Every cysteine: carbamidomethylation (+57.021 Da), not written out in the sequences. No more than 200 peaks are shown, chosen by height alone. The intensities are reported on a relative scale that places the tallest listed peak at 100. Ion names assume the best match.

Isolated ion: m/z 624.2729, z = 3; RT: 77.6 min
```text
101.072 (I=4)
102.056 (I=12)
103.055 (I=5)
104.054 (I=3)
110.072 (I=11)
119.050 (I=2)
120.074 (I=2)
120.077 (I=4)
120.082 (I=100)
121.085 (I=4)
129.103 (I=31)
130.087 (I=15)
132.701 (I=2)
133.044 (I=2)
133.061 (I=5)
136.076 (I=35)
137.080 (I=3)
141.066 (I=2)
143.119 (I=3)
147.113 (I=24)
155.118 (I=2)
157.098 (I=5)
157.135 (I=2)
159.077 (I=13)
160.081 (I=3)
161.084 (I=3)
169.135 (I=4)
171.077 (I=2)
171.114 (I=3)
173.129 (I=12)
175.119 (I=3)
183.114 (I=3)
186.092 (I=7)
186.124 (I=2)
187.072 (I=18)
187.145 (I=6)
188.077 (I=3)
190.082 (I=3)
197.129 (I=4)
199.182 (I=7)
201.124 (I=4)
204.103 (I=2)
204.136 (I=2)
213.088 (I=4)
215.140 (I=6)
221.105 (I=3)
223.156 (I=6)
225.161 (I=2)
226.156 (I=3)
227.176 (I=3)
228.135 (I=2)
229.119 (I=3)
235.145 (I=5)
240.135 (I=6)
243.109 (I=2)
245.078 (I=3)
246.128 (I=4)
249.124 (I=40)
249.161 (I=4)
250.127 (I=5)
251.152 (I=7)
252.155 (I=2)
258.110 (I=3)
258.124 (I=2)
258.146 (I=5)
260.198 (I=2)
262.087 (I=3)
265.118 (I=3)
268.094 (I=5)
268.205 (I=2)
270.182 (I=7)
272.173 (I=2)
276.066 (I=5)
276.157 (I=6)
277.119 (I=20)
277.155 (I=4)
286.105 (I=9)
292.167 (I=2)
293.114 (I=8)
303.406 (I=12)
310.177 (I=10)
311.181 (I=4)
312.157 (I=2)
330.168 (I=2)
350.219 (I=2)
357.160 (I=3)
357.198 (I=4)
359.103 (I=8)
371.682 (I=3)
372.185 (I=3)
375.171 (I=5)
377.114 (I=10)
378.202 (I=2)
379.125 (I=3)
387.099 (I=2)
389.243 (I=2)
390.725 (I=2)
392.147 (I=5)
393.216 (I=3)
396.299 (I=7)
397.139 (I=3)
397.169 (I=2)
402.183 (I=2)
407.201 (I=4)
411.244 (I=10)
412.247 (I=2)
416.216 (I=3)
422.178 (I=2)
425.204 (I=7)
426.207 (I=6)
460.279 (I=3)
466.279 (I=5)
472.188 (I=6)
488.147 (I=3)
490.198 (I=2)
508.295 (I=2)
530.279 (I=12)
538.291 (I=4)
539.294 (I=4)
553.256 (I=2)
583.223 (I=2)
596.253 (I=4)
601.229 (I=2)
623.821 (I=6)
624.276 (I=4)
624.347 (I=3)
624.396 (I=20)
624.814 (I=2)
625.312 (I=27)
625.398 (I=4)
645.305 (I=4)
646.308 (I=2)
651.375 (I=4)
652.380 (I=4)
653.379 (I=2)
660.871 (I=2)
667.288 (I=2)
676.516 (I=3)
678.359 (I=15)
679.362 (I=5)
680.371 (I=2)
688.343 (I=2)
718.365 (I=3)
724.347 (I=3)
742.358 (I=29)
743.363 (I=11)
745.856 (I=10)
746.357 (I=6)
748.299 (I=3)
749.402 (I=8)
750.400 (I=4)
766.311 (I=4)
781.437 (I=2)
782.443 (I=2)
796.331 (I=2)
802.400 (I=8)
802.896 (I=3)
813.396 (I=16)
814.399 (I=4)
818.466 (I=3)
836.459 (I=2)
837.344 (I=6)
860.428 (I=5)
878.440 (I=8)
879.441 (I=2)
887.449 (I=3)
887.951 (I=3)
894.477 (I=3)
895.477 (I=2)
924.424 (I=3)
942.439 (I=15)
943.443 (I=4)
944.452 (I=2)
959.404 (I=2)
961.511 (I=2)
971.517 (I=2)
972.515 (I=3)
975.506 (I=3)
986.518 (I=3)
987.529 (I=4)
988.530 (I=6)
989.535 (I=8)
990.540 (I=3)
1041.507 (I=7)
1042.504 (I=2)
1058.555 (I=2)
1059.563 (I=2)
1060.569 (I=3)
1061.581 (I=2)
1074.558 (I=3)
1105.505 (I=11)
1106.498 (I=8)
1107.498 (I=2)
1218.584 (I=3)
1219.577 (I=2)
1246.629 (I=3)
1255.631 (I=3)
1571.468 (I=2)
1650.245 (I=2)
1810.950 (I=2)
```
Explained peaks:
102.06,immonium E
104.05,immonium M
110.07,immonium H
120.08,immonium F
121.09,immonium F+i
129.10,y1-H2O
130.09,y1-NH3
133.04,immonium C(cam)
136.08,immonium Y
137.08,immonium Y+i
147.11,y1
187.15,internal TL-CO
197.13,internal TL-H2O
213.09,internal PD
215.14,internal TL
245.08,internal ED
249.12,a2
249.16,internal LY-CO
250.13,a2+i
262.09,internal CT
265.12,internal YE-CO
276.07,internal DC
277.12,b2
277.16,internal LY
293.11,internal YE
357.16,internal CTL-H2O
359.10,internal DCT-H2O
371.68,y6(2+)
372.19,y6(2+)+i
375.17,internal CTL
377.11,internal DCT
378.20,internal TLY
392.15,b3
393.22,y3
407.20,y7(2+)
466.28,y4-CH4SO
490.20,internal DCTL
530.28,y4
553.26,y9(2+)
596.25,internal PDHM(ox)V
624.28,parent(3+)
645.31,y5
646.31,y5+i
678.36,y6-CH4SO
679.36,y6-CH4SO+i
680.37,y6-CH4SO+2i
724.35,y6-H2O
742.36,y6
743.36,y6+i
748.30,b6-H2O
749.40,y7-CH4SO
750.40,y7-CH4SO+i
766.31,b6
813.40,y7
814.40,y7+i
878.44,y8-CH4SO
879.44,y8-CH4SO+i
924.42,y8-H2O
942.44,y8
943.44,y8+i
944.45,y8+2i
1041.51,y9-CH4SO
1042.50,y9-CH4SO+i
1105.51,y9
1218.58,y10
1219.58,y10+i
1255.63,y11-CH4SO
Assignment: FEDCTLYEAPDHM(ox)VK - 99%
Modifications: oxidation on M13
Elemental formula: C81H119N19O28S2
Precursor mass error: +3.0 ppm
Explained intensity: 52%
Observed mass: 1869.797 Da

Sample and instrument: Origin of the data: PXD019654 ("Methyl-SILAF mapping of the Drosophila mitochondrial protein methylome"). Material from Drosophila melanogaster was analysed. Enzymatic digestion was performed using trypsin. Ion dissociation was performed by HCD.